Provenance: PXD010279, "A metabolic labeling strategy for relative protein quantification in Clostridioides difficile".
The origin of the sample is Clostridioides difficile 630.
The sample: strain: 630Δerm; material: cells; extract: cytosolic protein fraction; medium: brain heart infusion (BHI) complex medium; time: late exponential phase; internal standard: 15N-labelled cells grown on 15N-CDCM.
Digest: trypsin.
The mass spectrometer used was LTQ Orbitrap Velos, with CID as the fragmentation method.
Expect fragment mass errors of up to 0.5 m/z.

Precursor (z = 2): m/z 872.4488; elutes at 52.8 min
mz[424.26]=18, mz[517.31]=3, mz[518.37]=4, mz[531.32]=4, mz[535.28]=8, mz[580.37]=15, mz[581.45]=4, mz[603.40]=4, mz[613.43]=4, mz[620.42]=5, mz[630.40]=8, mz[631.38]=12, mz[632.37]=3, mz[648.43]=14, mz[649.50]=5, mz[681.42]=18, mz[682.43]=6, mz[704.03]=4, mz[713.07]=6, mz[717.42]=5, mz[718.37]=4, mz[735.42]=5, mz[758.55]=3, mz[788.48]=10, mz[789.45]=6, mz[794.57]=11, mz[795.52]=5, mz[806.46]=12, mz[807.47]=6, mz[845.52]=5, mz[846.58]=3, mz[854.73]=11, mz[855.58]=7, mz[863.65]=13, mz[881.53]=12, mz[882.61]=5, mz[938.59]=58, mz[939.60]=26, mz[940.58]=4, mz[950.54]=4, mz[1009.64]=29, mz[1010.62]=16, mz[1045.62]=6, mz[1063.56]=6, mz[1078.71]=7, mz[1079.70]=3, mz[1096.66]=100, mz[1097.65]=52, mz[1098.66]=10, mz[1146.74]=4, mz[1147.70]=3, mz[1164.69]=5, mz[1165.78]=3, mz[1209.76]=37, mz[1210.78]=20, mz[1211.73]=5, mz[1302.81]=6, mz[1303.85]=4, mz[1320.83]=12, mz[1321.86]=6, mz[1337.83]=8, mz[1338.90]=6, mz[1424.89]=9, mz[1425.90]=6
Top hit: YGVSQISAGSLTGVGGYK
Assignment confidence: firm, 99%
PTMs: none
Chemical formula: C77H122N20O26
Calculated mass: 1742.8839 Da
From protein: Thiamine biosynthesis protein ThiH (thiH, Q185U4)
Protein's organism: Clostridioides difficile
Neutral mass: 1742.883 Da
Order not shown by the fragments: Y1-V3, G13-V14, G15-K18
Ions assigned:
424.26: y4
517.31: b5-H2O
518.37: b5-NH3
535.28: b5
580.37: y6
581.45: y6 isotope
620.42: a6
630.40: b6-H2O
631.38: b6-NH3
632.37: b6-NH3 isotope
648.43: b6
649.50: b6 isotope
681.42: y7
682.43: y7 isotope
713.07: y15(2+)
717.42: b7-H2O
735.42: b7
788.48: b8-H2O
794.57: y8
795.52: y8 isotope
806.46: b8
807.47: b8 isotope
845.52: b9-H2O
881.53: y9
882.61: y9 isotope
938.59: y10
939.60: y10 isotope
950.54: b10
1009.64: y11
1010.62: y11 isotope
1045.62: b11-H2O
1063.56: b11
1078.71: y12-H2O
1096.66: y12
1097.65: y12 isotope
1146.74: b12-H2O
1164.69: b12
1165.78: b12 isotope
1209.76: y13
1210.78: y13 isotope
1302.81: b14-H2O
1320.83: b14
1321.86: b14 isotope
1337.83: y14
1338.90: y14 isotope
1424.89: y15
1425.90: y15 isotope